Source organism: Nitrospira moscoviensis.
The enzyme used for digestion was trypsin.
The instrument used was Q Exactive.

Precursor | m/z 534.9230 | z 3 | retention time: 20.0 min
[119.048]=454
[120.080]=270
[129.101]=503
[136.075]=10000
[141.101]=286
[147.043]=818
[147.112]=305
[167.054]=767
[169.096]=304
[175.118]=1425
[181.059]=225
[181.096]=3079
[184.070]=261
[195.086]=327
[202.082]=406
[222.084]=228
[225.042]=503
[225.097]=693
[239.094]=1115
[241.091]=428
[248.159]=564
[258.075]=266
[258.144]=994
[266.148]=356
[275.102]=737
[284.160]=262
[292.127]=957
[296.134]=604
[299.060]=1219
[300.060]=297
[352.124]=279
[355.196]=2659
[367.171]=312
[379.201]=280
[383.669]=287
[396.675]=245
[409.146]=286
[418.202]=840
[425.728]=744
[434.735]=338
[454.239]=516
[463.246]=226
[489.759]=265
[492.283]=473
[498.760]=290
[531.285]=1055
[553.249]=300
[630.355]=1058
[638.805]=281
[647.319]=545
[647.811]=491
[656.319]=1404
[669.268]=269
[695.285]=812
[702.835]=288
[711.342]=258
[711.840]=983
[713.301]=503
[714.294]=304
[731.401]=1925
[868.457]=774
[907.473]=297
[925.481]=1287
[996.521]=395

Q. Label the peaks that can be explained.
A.
m/z 136.075: immonium Y
m/z 175.118: y1
m/z 184.070: int(SN-H2O)
m/z 195.086: int(GH)
m/z 202.082: int(SN)
m/z 266.148: y4++
m/z 275.102: b2-NH3
m/z 292.127: b2
m/z 296.134: int(GHT)
m/z 367.171: int(AGHT)
m/z 418.202: y3
m/z 425.728: y7-H2O++
m/z 434.735: y7++
m/z 454.239: y8-H2O++
m/z 463.246: y8++
m/z 489.759: y9-H2O++
m/z 498.760: y9++
m/z 531.285: y4
m/z 630.355: y5
m/z 647.319: y13-H2O++
m/z 647.811: y13-NH3++
m/z 656.319: y13++
m/z 711.342: y14-H2O++
m/z 711.840: y14-NH3++
m/z 731.401: y6
m/z 868.457: y7
m/z 907.473: y8-H2O
m/z 925.481: y8
m/z 996.521: y9

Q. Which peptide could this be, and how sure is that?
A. YQGGSNAGHTVINER, probability 99%

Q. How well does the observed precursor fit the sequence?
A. That is an error of -4.6 ppm, since the calculated m/z is 534.9255.

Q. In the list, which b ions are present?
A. b2.